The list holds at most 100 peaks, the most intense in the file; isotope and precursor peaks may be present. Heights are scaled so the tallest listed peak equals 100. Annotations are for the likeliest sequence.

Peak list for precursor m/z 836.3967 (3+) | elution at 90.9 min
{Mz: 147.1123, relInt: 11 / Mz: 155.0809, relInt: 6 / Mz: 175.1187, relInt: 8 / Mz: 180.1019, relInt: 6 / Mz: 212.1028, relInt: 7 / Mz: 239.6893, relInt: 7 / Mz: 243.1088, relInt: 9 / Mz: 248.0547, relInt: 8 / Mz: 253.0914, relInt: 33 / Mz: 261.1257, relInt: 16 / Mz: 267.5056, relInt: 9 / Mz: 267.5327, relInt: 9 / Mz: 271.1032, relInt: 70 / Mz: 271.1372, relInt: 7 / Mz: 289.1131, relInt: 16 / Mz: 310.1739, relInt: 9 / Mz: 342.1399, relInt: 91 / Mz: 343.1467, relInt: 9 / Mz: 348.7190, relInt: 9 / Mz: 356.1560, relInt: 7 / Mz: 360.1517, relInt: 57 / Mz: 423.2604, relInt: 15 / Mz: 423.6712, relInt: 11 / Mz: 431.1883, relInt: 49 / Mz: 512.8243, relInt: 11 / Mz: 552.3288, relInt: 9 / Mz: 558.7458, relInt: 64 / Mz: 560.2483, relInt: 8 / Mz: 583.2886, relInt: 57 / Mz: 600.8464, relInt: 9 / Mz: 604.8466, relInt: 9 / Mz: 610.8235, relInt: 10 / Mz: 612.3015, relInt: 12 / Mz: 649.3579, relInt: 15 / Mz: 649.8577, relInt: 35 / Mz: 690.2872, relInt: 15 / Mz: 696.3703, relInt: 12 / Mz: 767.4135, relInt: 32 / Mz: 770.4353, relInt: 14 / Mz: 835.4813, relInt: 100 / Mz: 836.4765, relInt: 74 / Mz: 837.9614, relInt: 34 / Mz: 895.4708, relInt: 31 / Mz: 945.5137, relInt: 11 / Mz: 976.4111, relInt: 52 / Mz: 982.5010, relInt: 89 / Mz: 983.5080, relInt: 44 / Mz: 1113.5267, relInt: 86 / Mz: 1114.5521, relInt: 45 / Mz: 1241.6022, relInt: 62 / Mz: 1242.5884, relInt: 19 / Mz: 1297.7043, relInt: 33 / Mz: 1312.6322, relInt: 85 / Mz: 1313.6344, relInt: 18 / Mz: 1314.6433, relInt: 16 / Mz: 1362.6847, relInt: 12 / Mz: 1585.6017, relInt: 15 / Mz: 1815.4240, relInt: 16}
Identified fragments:
147.1123  y1
310.1739  y2
423.2604  y3
583.2886  y4
696.3703  y5
767.4135  y6
895.4708  y7
982.5010  y8
1113.5267  y9
1241.6022  y10
1312.6322  y11
612.3015  y10-18(2+)
271.1372  internal AAQ
983.5080  y8 13C
1313.6344  y11 13C
1314.6433  y11 13C2
Top hit: [+43.0058]-AMVFMGAKGSTAAQMSQALC[+57.0215]LYK (probable, 85%)
PTMs: carbamylation on the N-terminus and carbamidomethylation on C20
Intensity explained: 36%
Bonds covered: 11 of 22
Observed mass: 2506.168 Da
Order taken from the database: A1-A12

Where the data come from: The sample was obtained from Homo sapiens. Sample details: strain: NB4; material: cells; medium: RPMI-1640; method: label-free nanoLC-MS/MS, Q Exactive, Top10 HCD. The experiment used HCD for fragmentation.